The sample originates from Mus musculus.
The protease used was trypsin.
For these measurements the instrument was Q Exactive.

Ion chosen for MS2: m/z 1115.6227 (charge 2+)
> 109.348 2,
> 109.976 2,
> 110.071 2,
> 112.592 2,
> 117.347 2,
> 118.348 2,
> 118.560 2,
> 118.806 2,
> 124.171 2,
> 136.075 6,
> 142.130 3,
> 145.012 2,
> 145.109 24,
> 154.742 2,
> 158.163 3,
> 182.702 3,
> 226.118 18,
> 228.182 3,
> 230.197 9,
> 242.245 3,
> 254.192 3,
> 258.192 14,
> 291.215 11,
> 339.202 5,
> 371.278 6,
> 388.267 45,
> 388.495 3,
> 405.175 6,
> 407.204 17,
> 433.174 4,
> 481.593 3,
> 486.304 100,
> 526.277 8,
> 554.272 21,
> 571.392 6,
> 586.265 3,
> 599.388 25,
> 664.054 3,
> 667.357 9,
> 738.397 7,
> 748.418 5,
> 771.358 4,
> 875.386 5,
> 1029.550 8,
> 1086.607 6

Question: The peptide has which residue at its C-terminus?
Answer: K (lysine).

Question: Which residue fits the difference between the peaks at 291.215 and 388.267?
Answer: The peaks are 97.052 apart, matching proline (P) with residue mass 97.053.

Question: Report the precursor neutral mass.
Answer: The calculation (m/z − 1.00728) × 2 returns 2229.231 Da.

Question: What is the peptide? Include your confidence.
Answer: [iTRAQ4plex]-IIDLIPDGYPQISC[Carbamidomethyl]LPK[iTRAQ4plex]
Est. probability: 0.99

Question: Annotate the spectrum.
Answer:
  136.075 Y immonium
  145.109 intact tag
  226.118 internal PQ
  230.197 a1
  258.192 b1
  291.215 y1
  339.202 internal PQI
  371.278 b2
  388.267 y2
  433.174 internal PDGY
  486.304 b3
  571.392 a4
  586.265 internal PQISC[Carbamidomethyl]
  599.388 b4
  748.418 y5
  1086.607 y8

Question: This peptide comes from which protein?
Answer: Sodium/potassium-transporting ATPase subunit beta-3 (Atp1b3, P97370), residues 178 to 194.